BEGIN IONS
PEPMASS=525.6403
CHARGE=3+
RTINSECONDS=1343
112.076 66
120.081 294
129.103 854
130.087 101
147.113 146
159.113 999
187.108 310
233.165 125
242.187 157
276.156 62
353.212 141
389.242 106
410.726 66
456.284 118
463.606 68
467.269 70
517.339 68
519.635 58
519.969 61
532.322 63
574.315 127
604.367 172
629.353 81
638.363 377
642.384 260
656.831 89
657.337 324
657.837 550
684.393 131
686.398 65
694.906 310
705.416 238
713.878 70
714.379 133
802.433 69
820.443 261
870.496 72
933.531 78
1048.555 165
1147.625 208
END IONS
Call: SVIKVDIDTSKLEK
Conf.: 0.99
Modifications: none | Elemental formula: C69H123N17O24 | Monoisotopic mass: 1573.8927 Da | Mass error: +4.0 ppm | Bond coverage: 12 of 13 | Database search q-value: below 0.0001 | Protein match: Chromosome partition protein Smc (smc1, Q6LXF4) | Order not shown by the fragments: S1-V2
Peak annotations: 129.103 [y1-H2O] | 130.087 [y1-NH3] | 147.113 [y1] | 159.113 [a2] | 187.108 [b2] | 242.187 [int. IK] | 276.156 [y2] | 353.212 [y6²⁺] | 389.242 [y3] | 410.726 [y7²⁺] | 456.284 [int. IKVD] | 463.606 [y12³⁺] | 467.269 [y8²⁺] | 517.339 [y4] | 519.635 [precursor-H2O³⁺] | 519.969 [precursor-NH3³⁺] | 574.315 [y10²⁺] | 604.367 [y5] | 629.353 [y11-H2O²⁺] | 638.363 [y11²⁺] | 642.384 [b6] | 686.398 [y12-NH3²⁺] | 694.906 [y12²⁺] | 705.416 [y6] | 802.433 [y7-H2O] | 820.443 [y7] | 870.496 [b8] | 933.531 [y8] | 1048.555 [y9] | 1147.625 [y10]

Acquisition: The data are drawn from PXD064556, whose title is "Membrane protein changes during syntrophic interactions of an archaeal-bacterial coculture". Organisms in this study: Nitratidesulfovibrio vulgaris str. Hildenborough and Methanococcus maripaludis S2. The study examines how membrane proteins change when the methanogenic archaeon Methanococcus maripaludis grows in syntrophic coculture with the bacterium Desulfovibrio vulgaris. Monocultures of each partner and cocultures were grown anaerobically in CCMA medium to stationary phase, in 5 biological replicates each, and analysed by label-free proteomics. Experimental condition: treatment: monoculture; material: whole cells; medium: CCMA medium, anaerobic, 37 °C; time: stationary phase. The digesting enzyme was trypsin. Tandem mass spectra were obtained on Orbitrap Exploris 480 by means of HCD fragmentation.